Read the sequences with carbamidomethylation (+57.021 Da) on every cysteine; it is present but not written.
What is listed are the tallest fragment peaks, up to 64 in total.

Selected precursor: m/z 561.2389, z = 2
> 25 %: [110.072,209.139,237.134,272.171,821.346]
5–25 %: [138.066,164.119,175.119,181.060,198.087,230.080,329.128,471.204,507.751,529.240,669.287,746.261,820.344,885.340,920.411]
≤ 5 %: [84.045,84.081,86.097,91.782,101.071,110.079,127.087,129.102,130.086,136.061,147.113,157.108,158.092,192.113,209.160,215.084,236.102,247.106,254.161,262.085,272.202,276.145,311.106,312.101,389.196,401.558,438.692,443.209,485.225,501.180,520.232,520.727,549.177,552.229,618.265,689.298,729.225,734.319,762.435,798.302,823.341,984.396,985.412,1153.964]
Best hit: HVSSEEM(+15.99)MR
Confidence in the match: 0.55
Competing matches: HVSSEEMM(+15.99)R (prob. 0.40)
The site of the modification is ambiguous.
Neutral mass: 1120.463 Da
Identified fragments (best match):
175.119,y1
798.302,y6
885.340,y7
984.396,y8
237.134,b2
669.287,b6
157.108,y1-H2O
158.092,y1-NH3
389.196,y3-CH4SO
821.346,y7-CH4SO
920.411,y8-CH4SO
209.139,a2
529.240,parent-CH4SO 2+
552.229,parent-H2O 2+
84.045,immonium E-H2O
110.072,immonium H

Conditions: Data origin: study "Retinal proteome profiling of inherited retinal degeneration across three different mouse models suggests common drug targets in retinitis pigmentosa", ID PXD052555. The biological material was derived from Mus musculus. The sample: material: retina; genotype: Pde6b rd10 homozygous; health: retinitis pigmentosa model; time: postnatal day 38; setting: dark rearing to postnatal day 28, then cyclic light rearing for 9 days; sex: female. The enzyme used for digestion was trypsin. For these measurements the instrument was Q Exactive and fragmentation was done by HCD.